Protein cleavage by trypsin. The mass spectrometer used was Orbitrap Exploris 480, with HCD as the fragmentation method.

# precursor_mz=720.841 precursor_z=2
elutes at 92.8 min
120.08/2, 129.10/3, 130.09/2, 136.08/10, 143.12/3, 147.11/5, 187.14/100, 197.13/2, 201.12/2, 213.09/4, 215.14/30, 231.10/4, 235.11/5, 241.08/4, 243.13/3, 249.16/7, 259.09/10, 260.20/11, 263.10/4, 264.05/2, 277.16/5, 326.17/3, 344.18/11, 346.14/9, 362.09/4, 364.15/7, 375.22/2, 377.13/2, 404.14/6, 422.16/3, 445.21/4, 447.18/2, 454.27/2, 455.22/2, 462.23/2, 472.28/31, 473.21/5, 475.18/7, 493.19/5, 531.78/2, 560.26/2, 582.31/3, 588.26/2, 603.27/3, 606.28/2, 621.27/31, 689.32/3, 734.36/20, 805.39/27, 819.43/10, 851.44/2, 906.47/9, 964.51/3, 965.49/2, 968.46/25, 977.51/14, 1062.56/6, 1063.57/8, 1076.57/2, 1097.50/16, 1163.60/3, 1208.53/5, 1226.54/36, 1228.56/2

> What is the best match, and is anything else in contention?
TIEEYAIC[Methylthio]PDLK (secure, 99%)

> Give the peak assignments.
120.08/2 unassigned, 129.10/3 y1-H2O, 130.09/2 y1-NH3, 136.08/10 immonium Y, 143.12/3 unassigned, 147.11/5 y1, 187.14/100 a2, 197.13/2 b2-H2O, 201.12/2 unassigned, 213.09/4 int(PD), 215.14/30 b2, 231.10/4 int(EE-CO), 235.11/5 int(YA), 241.08/4 int(EE-H2O), 243.13/3 int(IE), 249.16/7 unassigned, 259.09/10 int(EE), 260.20/11 y2, 263.10/4 unassigned, 264.05/2 unassigned, 277.16/5 unassigned, 326.17/3 b3-H2O, 344.18/11 b3, 346.14/9 int(EYA-H2O), 362.09/4 int(C[Methylthio]PD), 364.15/7 int(EYA), 375.22/2 y3, 377.13/2 unassigned, 404.14/6 int(EEY-H2O), 422.16/3 int(EEY), 445.21/4 unassigned, 447.18/2 unassigned, 454.27/2 y4-H2O, 455.22/2 b4-H2O, 462.23/2 unassigned, 472.28/31 y4, 473.21/5 unassigned, 475.18/7 unassigned, 493.19/5 unassigned, 531.78/2 unassigned, 560.26/2 unassigned, 582.31/3 unassigned, 588.26/2 unassigned, 603.27/3 unassigned, 606.28/2 unassigned, 621.27/31 y5, 689.32/3 b6-H2O, 734.36/20 y6, 805.39/27 y7, 819.43/10 unassigned, 851.44/2 unassigned, 906.47/9 unassigned, 964.51/3 unassigned, 965.49/2 unassigned, 968.46/25 y8, 977.51/14 unassigned, 1062.56/6 unassigned, 1063.57/8 unassigned, 1076.57/2 unassigned, 1097.50/16 y9, 1163.60/3 unassigned, 1208.53/5 y10-H2O, 1226.54/36 y10, 1228.56/2 unassigned

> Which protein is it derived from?
Phosphoglucomutase-1 (Pgm1, P38652), residues 153 to 164.